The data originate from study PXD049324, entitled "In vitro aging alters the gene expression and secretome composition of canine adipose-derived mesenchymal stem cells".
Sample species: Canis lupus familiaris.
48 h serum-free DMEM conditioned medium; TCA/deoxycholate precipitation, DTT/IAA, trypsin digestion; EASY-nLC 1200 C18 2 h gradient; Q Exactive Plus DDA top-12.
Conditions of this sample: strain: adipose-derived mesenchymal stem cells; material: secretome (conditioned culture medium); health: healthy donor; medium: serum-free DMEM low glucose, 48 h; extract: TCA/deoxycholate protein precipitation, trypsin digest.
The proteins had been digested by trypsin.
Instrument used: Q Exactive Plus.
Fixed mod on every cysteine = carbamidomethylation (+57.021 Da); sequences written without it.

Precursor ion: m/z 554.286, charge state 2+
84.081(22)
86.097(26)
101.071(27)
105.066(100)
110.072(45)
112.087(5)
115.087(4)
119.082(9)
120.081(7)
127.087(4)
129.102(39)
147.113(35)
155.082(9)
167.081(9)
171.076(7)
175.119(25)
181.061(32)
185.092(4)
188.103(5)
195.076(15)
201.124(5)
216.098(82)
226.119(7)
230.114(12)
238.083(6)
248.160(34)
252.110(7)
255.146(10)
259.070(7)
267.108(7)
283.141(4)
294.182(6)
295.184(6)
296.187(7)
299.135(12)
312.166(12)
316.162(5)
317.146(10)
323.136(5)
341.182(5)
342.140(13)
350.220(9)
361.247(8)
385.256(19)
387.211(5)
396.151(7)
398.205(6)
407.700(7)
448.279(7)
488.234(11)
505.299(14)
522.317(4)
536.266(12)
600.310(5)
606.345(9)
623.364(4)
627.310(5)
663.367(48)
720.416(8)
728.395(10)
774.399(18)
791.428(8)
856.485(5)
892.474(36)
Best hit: SQTQGTGSITK
Certainty: confident, 99%
Other possibilities: none close
Modified residues: none | Explained intensity: 47% | Backbone bonds with an ion: 9 of 10 | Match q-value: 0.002 | Protein: Prelamin-A/C (LMNA, A0A8C0TCD0) | Protein positions: 407-417 | Termini: one end was not made by the enzyme
Fragment ions:
| m/z | ion |
|---|---|
| 84.081 | Imm-K-NH3 |
| 86.097 | Imm-L/I |
| 101.071 | Imm-Q |
| 129.102 | y1-H2O |
| 147.113 | y1 |
| 188.103 | a2 |
| 216.098 | b2 |
| 248.160 | y2 |
| 299.135 | b3-H2O |
| 317.146 | b3 |
| 361.247 | y3 |
| 387.211 | y8-H2O(2+) |
| 448.279 | y4 |
| 505.299 | y5 |
| 606.345 | y6 |
| 663.367 | y7 |
| 774.399 | y8-NH3 |
| 791.428 | y8 |
| 892.474 | y9 |